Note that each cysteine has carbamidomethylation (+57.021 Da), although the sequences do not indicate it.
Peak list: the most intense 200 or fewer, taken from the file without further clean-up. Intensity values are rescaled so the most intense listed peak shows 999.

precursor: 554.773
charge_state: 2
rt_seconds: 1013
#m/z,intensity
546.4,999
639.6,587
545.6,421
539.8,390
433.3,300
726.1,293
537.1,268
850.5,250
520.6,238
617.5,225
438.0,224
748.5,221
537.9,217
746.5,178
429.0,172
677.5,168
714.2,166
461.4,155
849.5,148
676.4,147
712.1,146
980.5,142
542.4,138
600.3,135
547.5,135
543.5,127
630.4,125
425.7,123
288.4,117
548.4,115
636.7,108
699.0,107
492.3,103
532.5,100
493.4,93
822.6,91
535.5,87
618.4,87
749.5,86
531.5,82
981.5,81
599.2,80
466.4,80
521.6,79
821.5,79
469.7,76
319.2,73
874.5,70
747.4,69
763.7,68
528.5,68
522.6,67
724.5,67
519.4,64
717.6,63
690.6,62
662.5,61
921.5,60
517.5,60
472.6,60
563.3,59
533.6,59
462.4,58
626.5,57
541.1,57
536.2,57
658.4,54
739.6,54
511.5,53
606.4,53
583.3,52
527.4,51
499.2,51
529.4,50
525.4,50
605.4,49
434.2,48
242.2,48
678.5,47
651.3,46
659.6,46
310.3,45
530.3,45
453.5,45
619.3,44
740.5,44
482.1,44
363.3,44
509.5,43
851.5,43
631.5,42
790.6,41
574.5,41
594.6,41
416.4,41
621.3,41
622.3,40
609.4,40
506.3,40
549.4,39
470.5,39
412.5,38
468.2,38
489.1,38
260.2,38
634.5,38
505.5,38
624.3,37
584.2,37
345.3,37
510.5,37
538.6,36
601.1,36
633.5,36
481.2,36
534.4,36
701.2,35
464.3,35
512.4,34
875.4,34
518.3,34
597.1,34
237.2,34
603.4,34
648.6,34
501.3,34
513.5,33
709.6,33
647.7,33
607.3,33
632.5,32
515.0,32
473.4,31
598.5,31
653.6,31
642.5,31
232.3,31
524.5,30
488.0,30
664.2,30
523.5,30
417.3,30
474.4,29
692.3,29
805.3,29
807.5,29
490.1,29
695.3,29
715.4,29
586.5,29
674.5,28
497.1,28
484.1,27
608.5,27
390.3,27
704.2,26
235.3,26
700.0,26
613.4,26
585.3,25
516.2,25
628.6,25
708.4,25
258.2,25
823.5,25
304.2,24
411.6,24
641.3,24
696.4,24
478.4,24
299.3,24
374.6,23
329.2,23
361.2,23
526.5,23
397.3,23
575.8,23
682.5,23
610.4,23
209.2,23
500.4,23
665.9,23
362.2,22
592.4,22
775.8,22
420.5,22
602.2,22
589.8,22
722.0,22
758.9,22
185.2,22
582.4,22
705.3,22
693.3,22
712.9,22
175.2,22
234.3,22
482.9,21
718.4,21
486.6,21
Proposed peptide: FSQEAINSGR
Assignment confidence: 99%
Competing matches: n/a
Mods: none
Formula: C46H73N15O17
Share of listed intensity explained: 24%
Backbone bonds with an ion: 8 of 9
From protein: Chondroitin sulfate proteoglycan 4 (Cspg4, Q00657)
Protein positions: 1312-1321
Peak annotations: 175.2 -> y1, 232.3 -> y2, 235.3 -> b2, 319.2 -> y3, 345.3 -> b3-H2O, 433.3 -> y4, 434.2 -> y4+i, 438.0 -> y8^2, 492.3 -> b4, 545.6 -> prec-H2O^2, 546.4 -> y5, 547.5 -> y5+i, 563.3 -> b5, 617.5 -> y6, 618.4 -> y6+i, 658.4 -> b6-H2O, 676.4 -> b6, 746.5 -> y7, 747.4 -> y7+i, 849.5 -> a8

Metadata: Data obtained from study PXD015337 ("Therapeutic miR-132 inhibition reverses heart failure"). The biological source of the sample is Rattus norvegicus. Sample conditions: material: neonatal rat cardiomyocytes, membrane protein fraction. The protease used was trypsin. Which instrument? Orbitrap Fusion Lumos. Fragment tolerance: 0.5 m/z.